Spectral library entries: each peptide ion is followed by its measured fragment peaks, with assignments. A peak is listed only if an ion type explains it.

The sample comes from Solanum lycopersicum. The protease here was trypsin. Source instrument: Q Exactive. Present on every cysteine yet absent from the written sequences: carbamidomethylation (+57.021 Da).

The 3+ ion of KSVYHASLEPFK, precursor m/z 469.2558
110.072, 59 = imm. H; 120.081, 33 = imm. F; 129.102, 100 = y1-H2O+
130.086, 41 = y1-NH3+; 136.076, 44 = imm. Y; 147.113, 56 = y1+
230.635, 5 = b4-H2O++; 294.182, 15 = y2+; 299.653, 7 = b5-NH3++
308.168, 6 = b5++; 391.234, 36 = y3+; 461.234, 9 = b4-NH3+
464.749, 7 = y8++; 471.233, 17 = VYHA internal; 546.277, 6 = y9++
639.328, 9 = y11++; 720.385, 6 = y6+; 791.429, 22 = y7+
Reliability: near certain

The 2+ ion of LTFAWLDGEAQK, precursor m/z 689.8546
120.081, 100 = imm. F; 129.102, 11 = y1-H2O+; 147.113, 10 = y1+
159.091, 23 = imm. W; 187.071, 5 = GE internal; 187.144, 19 = a2+
191.118, 6 = FA-CO internal; 197.129, 22 = b2-H2O+; 215.139, 27 = b2+
219.115, 6 = FA internal; 344.196, 31 = b3-H2O+; 346.207, 22 = y3+
532.273, 31 = y5+; 647.304, 29 = y6+; 760.383, 44 = y7+
946.461, 40 = y8+; 1017.506, 24 = y9+; 1164.567, 10 = y10+
Reliability: near certain

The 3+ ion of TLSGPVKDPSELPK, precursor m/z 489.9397
129.102, 48 = y1-H2O+; 130.086, 5 = y1-NH3+; 147.113, 12 = y1+
187.144, 100 = a2+; 197.128, 4 = b2-H2O+; 215.139, 15 = b2+
226.155, 11 = y2-H2O+; 242.113, 7 = SGP internal; 244.166, 45 = y2+
314.135, 4 = PSE internal; 341.183, 4 = b4-H2O+; 357.251, 5 = y3+
427.219, 5 = PSEL internal; 457.251, 3 = y8++; 555.316, 6 = b6+
583.826, 5 = y11++; 627.341, 14 = y12++; 670.375, 22 = y6+
785.402, 8 = y7+; 913.498, 9 = y8+; 1012.558, 3 = y9+
Reliability: near certain

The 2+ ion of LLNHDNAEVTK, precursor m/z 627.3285
110.071, 47 = imm. H; 129.102, 72 = y1-H2O+; 130.086, 48 = y1-NH3+
147.113, 100 = y1+; 199.181, 86 = a2+; 227.176, 15 = b2+
248.161, 95 = y2+; 252.109, 13 = NH internal; 347.227, 21 = y3+
454.217, 14 = b8++; 457.224, 58 = y8++; 514.246, 58 = y9++
570.782, 21 = y10++; 618.816, 20 = precursor-NH3++; 707.344, 16 = b6+
776.380, 58 = y7+; 907.427, 70 = b8+; 913.438, 26 = y8+
1027.478, 28 = y9+
Reliability: near certain